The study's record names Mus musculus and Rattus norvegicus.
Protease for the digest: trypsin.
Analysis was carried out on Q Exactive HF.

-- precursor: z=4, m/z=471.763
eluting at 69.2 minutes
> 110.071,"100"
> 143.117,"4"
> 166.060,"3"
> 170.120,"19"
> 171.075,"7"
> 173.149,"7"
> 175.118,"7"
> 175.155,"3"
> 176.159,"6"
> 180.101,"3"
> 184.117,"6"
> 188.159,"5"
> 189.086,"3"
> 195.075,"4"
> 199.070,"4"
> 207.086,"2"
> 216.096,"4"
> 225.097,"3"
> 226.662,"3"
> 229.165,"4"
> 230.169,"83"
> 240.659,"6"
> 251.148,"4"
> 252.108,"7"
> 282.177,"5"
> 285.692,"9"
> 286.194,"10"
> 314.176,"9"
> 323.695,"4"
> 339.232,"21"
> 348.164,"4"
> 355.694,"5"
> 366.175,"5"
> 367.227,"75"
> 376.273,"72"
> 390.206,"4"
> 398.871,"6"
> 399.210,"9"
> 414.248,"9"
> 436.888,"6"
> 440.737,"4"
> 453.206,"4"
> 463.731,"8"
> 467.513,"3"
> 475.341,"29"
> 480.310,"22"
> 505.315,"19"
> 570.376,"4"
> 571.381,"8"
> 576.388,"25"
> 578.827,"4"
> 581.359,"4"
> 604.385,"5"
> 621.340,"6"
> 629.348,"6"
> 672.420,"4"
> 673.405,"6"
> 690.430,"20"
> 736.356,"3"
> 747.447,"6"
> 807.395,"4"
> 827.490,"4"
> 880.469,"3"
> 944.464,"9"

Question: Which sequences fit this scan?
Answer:
* (+229.16)-HLM(+15.99)TSEIHNTVK(+229.16) | 99%

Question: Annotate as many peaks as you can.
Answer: 110.071 imm. H; 230.169 cleaved tag; 367.227 b1; 376.273 y1; 475.341 y2; 576.388 y3; 480.310 b2; 339.232 a1; 690.430 y4; 399.210 b5-H2O^2; 414.248 y5^2; 944.464 b6; 314.176 b3^2; 463.731 b6-H2O^2; 252.108 HN internal; 171.075 TS-H2O internal; 436.888 b9^3; 184.117 b1^2; 240.659 b2^2; 673.405 y4-NH3; 398.871 b8^3; 629.348 y9^2; 355.694 b4-H2O^2; 251.148 IH internal; 827.490 y5; 578.827 y8^2; 216.096 NT internal; 672.420 y4-H2O; 189.086 TS internal; 880.469 b6-CH4SO

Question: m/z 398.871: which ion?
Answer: m/z 398.871 represents b8^3, namely the first 8 residues (HLMTSEIH), charge 3+.

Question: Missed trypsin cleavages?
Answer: Zero missed sites.